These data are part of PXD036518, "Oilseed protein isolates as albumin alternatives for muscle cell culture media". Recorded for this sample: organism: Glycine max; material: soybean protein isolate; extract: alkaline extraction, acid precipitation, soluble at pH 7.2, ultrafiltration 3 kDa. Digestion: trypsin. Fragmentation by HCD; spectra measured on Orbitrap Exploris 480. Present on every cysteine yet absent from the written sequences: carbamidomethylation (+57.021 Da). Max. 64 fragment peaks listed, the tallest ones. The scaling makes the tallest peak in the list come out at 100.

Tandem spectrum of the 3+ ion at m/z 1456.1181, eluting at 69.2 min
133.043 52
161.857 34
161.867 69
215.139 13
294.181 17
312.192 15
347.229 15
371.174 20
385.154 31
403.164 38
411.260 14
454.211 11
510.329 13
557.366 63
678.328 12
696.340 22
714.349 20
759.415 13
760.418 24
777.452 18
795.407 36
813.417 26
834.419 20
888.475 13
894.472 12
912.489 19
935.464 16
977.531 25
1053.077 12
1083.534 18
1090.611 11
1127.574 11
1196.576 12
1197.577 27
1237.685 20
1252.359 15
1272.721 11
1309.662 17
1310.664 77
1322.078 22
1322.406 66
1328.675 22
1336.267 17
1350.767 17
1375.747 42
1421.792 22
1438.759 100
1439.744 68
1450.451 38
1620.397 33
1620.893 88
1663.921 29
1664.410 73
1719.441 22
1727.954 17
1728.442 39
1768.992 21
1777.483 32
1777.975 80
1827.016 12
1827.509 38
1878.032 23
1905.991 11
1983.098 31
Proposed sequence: EICPLTVVQSPNELDKGIGLVFTSPLHALFIAEGYPLSIK
Estimated probability: 0.90
Modifications: only the fixed ones | Calculated mass: 4365.3334 Da | Precursor mass error: -0.2 ppm | Source protein: Uncharacterized protein (KTI1, C6SWW4) | Location: 63-102 | Species: Glycine max | Neutral mass: 4365.332 Da | Residues whose order the peaks leave open: E1-C3, P4-T6, P11-D15, K16-S24, P25-H27, A32-E33, G34-Y35, P36-L37, S38-K40
Interpreted peaks:
| m/z | ion |
|---|---|
| 1620.893 | y30(2+)+i |
| 1777.975 | y33(2+)+i |
| 1664.410 | y31(2+)+i |
| 557.366 | y5 |
| 133.043 | imm C(cam) |
| 1728.442 | y32(2+)+i |
| 1450.451 | precursor-NH3(3+) |
| 403.164 | b3 |
| 1827.509 | y34(2+)+i |
| 795.407 | b7-H2O |
| 1620.397 | y30(2+) |
| 1777.483 | y33(2+) |
| 385.154 | b3-H2O |
| 1663.921 | y31(2+) |
| 813.417 | b7 |
| 977.531 | y9 |
| 760.418 | y7-NH3 |
| 696.340 | b6-H2O |
| 1719.441 | y32-NH3(2+) |
| 1421.792 | y13 |
| 1768.992 | y16 |
| 714.349 | b6 |
| 371.174 | int(ICP) |
| 1237.685 | y11 |
| 912.489 | b8 |
| 777.452 | y7 |
| 1350.767 | y12 |
| 294.181 | int(PLT-H2O) |
| 1336.267 | y25(2+) |
| 1727.954 | y32(2+) |
| 347.229 | y3 |
| 312.192 | int(PLT) |
| 411.260 | int(PLTV) |
| 215.139 | a2 |
| 888.475 | y8-H2O |
| 510.329 | int(PLTVV) |
| 1827.016 | y34(2+) |
| 894.472 | b8-H2O |
| 1127.574 | b10 |
| 1090.611 | y10 |